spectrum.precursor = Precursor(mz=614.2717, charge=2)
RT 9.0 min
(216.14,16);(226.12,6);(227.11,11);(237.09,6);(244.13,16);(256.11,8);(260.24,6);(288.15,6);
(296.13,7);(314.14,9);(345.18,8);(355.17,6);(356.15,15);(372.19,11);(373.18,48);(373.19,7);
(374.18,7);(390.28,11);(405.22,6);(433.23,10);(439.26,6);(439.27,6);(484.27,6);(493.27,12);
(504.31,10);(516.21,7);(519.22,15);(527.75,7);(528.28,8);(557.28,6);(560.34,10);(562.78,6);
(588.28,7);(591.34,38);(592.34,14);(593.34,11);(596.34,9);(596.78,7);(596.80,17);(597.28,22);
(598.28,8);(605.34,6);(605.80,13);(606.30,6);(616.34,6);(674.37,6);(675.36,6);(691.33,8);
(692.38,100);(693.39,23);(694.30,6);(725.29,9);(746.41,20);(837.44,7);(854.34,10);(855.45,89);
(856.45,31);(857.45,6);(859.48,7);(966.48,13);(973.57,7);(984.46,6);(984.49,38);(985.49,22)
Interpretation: NEEYTSDEIK [confident]
Molecular formula: C51H78N12O23 | Theoretical neutral mass: 1226.5303 Da | Share of listed intensity explained: 63% | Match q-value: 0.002 | Protein: Protein translocation protein SEC63 (SEC63, P14906) | Protein positions: 63-72 | Taxon: Saccharomyces cerevisiae | Measured neutral mass: 1226.529 Da | Termini: one end was not made by the enzyme
Peak annotations: a2 = 216.14, b2-H2O = 226.12, b2-NH3 = 227.11, b2 = 244.13, y2 = 260.24, a3 = 345.18, b3-H2O = 355.17, b3-NH3 = 356.15, y3-NH3 = 372.19, b3 = 373.18, y4 = 504.31, b4-NH3 = 519.22, y9++ = 557.28, y5 = 591.34, y5 13C = 592.34, precursor-H2O++ = 605.34, y6-H2O = 674.37, y6-NH3 = 675.36, y6 = 692.38, y6 13C = 693.39, y7-H2O = 837.44, y7 = 855.45, y7 13C = 856.45, y8-H2O = 966.48, y8 = 984.49, y8 13C = 985.49

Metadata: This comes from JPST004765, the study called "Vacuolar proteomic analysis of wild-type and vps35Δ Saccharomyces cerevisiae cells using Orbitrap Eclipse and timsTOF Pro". The analysed material came from Saccharomyces cerevisiae. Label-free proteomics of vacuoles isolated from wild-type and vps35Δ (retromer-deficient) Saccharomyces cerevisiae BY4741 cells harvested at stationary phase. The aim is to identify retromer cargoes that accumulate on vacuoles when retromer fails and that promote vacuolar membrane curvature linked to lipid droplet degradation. Vacuoles isolated from stationary-phase yeast cells; label-free LC-MS/MS acquired on Orbitrap Eclipse and timsTOF Pro for cross-validation. Sample conditions: strain: BY4741; material: isolated vacuoles; genotype: wild type; time: stationary phase. The digesting enzyme was trypsin. Low-resolution MS/MS; allow 0.5 m/z on fragment masses.